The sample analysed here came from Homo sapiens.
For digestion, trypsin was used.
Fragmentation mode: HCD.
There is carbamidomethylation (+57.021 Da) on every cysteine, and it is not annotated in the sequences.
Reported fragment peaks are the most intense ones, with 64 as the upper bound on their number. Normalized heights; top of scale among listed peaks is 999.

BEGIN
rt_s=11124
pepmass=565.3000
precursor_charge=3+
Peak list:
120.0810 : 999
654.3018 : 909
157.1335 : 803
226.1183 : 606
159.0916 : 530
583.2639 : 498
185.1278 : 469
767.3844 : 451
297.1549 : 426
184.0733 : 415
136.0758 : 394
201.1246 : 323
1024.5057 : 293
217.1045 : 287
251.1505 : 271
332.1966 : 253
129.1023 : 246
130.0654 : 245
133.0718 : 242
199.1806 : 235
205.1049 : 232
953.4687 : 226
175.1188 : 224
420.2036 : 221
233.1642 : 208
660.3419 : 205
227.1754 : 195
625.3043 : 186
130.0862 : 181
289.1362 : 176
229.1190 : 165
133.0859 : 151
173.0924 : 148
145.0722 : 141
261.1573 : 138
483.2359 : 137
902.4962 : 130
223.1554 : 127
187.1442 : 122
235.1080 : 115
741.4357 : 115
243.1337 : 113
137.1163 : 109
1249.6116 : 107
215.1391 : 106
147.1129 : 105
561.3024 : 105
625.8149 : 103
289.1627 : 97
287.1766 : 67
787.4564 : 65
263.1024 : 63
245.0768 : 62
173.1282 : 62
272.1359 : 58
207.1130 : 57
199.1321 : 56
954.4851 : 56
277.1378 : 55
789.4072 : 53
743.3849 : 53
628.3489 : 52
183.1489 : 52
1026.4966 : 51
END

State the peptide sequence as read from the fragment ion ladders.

Neutral precursor mass: 1692.878 Da, from m/z 565.3000 at charge 3+.

The y series is read from the C-terminus and starts from water plus a proton (19.018):
y1 175.1188: +156.1010 = R
y2 289.1627: +114.0439 = N
y3 420.2036: +131.0409 = M
y4 583.2639: +163.0603 = Y
y5 654.3018: +71.0379 = A
y6 767.3844: +113.0826 = L/I
y7 953.4687: +186.0843 = W
y8 1024.5057: +71.0370 = A
y10 1249.6116: +225.1059 = a gap that fits P + Q (order open)
From the final y ion to the full peptide (MH+): 444.27 = an unread stretch

b series, read from the N-terminus, starting from a proton (1.007):
b2 185.1278: +184.1205 = a gap that fits A + L/I (order open)
b3 332.1966: +147.0688 = F
b(n) 741.4357: +409.2391 = an unread stretch

From b 332.1966, y 1249.6116 and the neutral mass: 113.08 = L/I

Sequence with mass gaps: [gap 184.1205]FL[gap 225.1059]AWLAYMNR. Leu and Ile weigh the same, so both are written L.

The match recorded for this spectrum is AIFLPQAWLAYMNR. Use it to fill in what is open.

Gap 184.1205 -> AI (184.121)
Gap 225.1059 -> PQ (225.111)
Peptide mass: 1692.881 Da (calculated).

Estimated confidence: near certain, 99%
Identified fragments:
120.0810	immonium F
136.0758	immonium Y
157.1335	a2+
159.0916	immonium W
175.1188	y1+
185.1278	b2+
207.1130	internal AY-CO
226.1183	internal PQ
233.1642	internal IF-CO
235.1080	internal AY
261.1573	internal IF
272.1359	y2-NH3+
289.1627	y2+
297.1549	internal PQA
332.1966	b3+
420.2036	y3+
483.2359	internal PQAW
583.2639	y4+
625.3043	y10++
654.3018	y5+
741.4357	b7+
767.3844	y6+
953.4687	y7+
1024.5057	y8+
1249.6116	y10+